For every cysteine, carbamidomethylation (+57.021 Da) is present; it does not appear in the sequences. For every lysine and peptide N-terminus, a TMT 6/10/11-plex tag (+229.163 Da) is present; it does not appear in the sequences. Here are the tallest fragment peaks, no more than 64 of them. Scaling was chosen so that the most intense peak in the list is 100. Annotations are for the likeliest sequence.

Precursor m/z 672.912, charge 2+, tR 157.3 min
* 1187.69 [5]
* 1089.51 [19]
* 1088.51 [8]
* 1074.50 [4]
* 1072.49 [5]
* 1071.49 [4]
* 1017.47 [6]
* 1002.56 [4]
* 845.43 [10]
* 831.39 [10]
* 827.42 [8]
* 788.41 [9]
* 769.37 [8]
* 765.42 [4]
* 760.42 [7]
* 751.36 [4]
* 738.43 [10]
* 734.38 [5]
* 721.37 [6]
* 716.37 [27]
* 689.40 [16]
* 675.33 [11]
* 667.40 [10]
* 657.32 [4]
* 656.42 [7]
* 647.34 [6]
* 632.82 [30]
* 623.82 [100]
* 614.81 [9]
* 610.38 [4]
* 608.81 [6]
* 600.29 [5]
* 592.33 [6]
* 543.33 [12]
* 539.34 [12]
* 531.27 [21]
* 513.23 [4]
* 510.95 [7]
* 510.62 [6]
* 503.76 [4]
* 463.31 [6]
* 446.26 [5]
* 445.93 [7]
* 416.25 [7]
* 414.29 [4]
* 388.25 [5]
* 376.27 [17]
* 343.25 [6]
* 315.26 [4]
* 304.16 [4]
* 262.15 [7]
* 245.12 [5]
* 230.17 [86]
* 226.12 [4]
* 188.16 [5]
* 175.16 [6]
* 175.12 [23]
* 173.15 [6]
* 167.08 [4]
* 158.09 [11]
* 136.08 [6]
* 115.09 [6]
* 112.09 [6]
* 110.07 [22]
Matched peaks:
- cleaved tag, 230.17
- y1, 376.27
- y4, 689.40
- b3, 543.33
- b4, 656.42
- b1, 343.25
- y2, 463.31
- a1, 315.26
- b2, 414.29
- y7, 1002.56
Proposed peptide: IAELPESK - fairly high, 90%
Molecular formula: C55[13C]8H107N11[15N]2O18
Calculated mass: 1343.8066 Da
Bonds covered: 6 of 7
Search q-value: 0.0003
From protein: Elongation factor 3 (CHLRE_04g222700v5, A8ISZ1)
Position in protein: 20-27
Protein's organism: Chlamydomonas reinhardtii
Observed mass: 1343.809 Da
Stretches of unproven order: P5-E6

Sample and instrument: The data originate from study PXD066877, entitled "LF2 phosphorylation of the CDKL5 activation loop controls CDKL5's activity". Organism of origin: Chlamydomonas reinhardtii. Recorded for this sample: method: TMT 6-plex, Q Exactive Plus. Digestion protease: trypsin. Which fragmentation method? HCD.